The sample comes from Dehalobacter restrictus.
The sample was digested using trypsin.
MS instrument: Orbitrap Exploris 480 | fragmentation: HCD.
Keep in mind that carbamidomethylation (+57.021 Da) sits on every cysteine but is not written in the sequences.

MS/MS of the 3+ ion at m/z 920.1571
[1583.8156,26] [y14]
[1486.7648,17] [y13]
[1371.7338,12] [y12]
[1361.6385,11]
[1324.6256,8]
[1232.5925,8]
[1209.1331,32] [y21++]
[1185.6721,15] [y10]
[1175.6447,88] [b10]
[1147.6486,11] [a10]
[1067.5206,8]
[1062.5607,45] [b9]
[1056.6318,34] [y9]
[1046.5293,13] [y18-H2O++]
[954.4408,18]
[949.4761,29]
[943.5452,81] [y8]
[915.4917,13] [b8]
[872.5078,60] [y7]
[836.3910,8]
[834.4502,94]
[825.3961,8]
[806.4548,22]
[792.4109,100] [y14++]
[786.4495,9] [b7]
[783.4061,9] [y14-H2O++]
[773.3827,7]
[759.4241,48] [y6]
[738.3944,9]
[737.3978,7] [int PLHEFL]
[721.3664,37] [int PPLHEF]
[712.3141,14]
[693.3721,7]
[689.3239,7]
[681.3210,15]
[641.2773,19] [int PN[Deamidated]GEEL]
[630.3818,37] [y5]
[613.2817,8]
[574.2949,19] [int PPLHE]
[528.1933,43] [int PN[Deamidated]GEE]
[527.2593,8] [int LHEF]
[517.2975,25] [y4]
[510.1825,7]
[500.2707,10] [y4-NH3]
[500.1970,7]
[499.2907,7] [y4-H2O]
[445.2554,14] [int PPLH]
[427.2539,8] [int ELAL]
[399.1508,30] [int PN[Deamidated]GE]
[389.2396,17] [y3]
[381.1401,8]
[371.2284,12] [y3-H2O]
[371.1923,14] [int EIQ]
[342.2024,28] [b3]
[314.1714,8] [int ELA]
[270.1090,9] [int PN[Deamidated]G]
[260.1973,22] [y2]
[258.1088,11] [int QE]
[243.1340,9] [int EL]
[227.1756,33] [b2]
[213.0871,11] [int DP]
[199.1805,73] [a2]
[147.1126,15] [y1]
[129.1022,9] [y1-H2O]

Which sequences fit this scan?
LLDPPLHEFLPN[Deamidated]GEELALEIQELK
Probability correct: 0.99
Also possible: nothing close